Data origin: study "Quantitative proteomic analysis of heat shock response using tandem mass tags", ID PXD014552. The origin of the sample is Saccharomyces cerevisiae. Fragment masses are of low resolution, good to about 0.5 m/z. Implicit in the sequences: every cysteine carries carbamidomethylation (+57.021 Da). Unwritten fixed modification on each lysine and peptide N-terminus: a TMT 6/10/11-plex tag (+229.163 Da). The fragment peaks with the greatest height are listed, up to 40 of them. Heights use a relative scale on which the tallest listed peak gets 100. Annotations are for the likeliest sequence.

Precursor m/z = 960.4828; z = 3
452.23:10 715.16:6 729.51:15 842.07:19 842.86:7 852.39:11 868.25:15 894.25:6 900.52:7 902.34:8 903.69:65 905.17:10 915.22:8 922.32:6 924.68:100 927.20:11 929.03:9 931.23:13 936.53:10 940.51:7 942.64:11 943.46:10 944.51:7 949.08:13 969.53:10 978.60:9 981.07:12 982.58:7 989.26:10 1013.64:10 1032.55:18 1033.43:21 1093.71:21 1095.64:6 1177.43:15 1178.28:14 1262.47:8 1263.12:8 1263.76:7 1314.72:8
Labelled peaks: no ion series assigned
Candidate: unassigned
Measured neutral mass: 2878.427 Da